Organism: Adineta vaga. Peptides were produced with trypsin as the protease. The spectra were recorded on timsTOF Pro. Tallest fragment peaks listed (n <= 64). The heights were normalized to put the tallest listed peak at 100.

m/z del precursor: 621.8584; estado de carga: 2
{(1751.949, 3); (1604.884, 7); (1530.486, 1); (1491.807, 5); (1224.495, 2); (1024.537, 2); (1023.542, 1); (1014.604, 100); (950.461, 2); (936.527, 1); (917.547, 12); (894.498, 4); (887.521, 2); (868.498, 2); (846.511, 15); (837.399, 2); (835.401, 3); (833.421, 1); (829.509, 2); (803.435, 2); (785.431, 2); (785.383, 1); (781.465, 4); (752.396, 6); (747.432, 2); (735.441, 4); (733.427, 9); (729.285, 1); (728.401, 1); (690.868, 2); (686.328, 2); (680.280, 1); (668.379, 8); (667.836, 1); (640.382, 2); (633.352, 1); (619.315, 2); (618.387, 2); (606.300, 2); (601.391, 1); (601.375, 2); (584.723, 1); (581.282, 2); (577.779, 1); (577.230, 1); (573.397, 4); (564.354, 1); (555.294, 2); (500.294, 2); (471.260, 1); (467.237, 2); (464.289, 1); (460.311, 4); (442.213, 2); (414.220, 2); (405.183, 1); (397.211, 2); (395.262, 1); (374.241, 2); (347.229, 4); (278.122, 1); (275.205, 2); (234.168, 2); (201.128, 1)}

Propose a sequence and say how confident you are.
DIPAIC[Carbamidomethyl]ILLSK, 0.99

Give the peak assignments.
- 347.23: y3
- 395.26: int. IPAI
- 397.21: b4
- 442.21: int. PAIC[Carbamidomethyl]
- 460.31: y4
- 500.29: int. IC[Carbamidomethyl]IL
- 555.29: int. PAIC[Carbamidomethyl]I
- 573.40: y5
- 668.38: int. PAIC[Carbamidomethyl]IL
- 733.43: y6
- 846.51: y7
- 917.55: y8
- 1014.60: y9

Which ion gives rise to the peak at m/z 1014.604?
You are looking at y9 at m/z 1014.604, which corresponds to the last 9 residues (PAICILLSK), charge 1+.

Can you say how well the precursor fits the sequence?
With a calculated m/z of 621.8599, the error comes to -2.5 ppm.